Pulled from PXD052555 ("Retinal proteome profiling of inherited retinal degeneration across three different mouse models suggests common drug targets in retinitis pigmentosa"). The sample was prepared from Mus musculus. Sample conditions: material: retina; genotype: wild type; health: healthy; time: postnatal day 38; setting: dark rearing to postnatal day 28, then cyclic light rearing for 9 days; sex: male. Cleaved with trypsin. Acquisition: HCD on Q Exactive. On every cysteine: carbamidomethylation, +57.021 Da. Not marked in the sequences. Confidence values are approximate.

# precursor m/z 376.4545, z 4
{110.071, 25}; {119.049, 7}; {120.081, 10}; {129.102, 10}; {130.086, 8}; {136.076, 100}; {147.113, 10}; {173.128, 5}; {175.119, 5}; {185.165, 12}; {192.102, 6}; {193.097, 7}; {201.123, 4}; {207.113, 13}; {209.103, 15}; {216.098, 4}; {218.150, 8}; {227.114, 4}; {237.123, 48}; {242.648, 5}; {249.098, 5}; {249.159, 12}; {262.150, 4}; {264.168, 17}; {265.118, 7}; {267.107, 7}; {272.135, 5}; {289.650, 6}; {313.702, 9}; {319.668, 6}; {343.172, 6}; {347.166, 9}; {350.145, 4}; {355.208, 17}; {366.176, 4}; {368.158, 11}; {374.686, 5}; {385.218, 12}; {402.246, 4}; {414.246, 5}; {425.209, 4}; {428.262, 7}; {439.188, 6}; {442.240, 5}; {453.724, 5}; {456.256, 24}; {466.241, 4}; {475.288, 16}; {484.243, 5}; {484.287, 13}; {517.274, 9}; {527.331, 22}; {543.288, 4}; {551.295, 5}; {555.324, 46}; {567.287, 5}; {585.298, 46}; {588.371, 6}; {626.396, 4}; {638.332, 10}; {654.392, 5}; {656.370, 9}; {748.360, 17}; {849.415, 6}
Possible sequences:
- VIRDAVTYTEHAK (confident, 99%)
Chemical formula: C66H107N19O21
Theoretical neutral mass: 1501.7889 Da
Mass error: +0.0 ppm
Intensity explained: 71%
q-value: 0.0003
Neutral mass: 1501.789 Da
Order not shown by the fragments: V1-D4, T9-E10
What each peak is: 147.113 is y1, 218.150 is y2, 355.208 is y3, 585.298 is y5, 748.360 is y6, 374.686 is y6++, 849.415 is y7, 425.209 is y7++, 484.287 is b4, 242.648 is b4++, 555.324 is b5, 654.392 is b6, 129.102 is y1-H2O, 130.086 is y1-NH3, 201.123 is y2-NH3, 466.241 is y4-H2O, 567.287 is y5-H2O, 185.165 is a2, 527.331 is a5, 626.396 is a6, 209.103 is int(HA), 237.123 is int(TY-CO), 249.098 is int(EH-H2O), 265.118 is int(TY), 267.107 is int(EH), 272.135 is int(RD), 343.172 is int(RDA), 350.145 is int(TEH-H2O), 368.158 is int(TEH), 385.218 is int(IRD), 442.240 is int(RDAV), 456.256 is int(IRDA), 110.071 is imm. H, 136.076 is imm. Y